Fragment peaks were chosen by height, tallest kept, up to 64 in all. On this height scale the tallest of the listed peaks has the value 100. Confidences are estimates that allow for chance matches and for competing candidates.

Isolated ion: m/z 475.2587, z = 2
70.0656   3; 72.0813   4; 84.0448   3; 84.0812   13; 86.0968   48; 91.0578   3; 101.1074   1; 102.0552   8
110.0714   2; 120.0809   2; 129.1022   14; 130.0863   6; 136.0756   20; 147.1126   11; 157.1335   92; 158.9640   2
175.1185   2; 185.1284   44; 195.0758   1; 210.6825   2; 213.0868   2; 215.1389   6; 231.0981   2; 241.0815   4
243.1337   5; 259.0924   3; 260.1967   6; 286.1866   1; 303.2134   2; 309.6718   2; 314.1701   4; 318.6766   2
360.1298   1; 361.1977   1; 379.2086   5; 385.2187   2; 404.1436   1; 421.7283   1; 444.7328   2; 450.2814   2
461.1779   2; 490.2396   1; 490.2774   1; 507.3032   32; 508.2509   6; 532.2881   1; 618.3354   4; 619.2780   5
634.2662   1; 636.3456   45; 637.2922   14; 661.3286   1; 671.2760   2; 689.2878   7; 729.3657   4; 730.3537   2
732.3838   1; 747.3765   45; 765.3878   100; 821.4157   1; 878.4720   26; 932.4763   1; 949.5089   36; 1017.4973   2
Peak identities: 84.0448 = immonium E-H2O, 84.0812 = immonium K-NH3, 86.0968 = immonium L/I, 101.1074 = immonium K, 102.0552 = immonium E, 120.0809 = immonium F, 129.1022 = y1-H2O, 130.0863 = y1-NH3, 147.1126 = y1, 157.1335 = a2, 185.1284 = b2, 215.1389 = LE-CO internal, 231.0981 = EE-CO internal, 241.0815 = EE-H2O internal, 243.1337 = LE internal, 259.0924 = EE internal, 286.1866 = y2-NH3, 303.2134 = y2, 309.6718 = y5-H2O++, 314.1701 = b3, 318.6766 = y5++, 361.1977 = GFR internal, 450.2814 = y3, 490.2396 = EGFR internal, 490.2774 = y4-NH3, 507.3032 = y4, 618.3354 = y5-H2O, 636.3456 = y5, 747.3765 = y6-H2O, 765.3878 = y6, 878.4720 = y7, 949.5089 = precursor
Sequence: ALEEGFRK [very high]
Mods: none
Theoretical neutral mass: 948.5029 Da
Precursor error: -0.0 ppm
Cleavages seen: 7 of 7
Protein match: A-type ATP synthase subunit A (atpA, A0A060HN08)
Residues: 578-585
Taxon: Nitrososphaera viennensis
Order not fixed by the main ion series: none

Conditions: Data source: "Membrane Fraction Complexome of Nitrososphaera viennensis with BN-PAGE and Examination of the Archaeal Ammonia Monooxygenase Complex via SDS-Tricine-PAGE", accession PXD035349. Sample species: Nitrososphaera viennensis EN76. Cleaved with trypsin. These spectra were measured on Q Exactive HF. Fragment m/z values are singly charged equivalents where a charge could be assigned, and as recorded otherwise.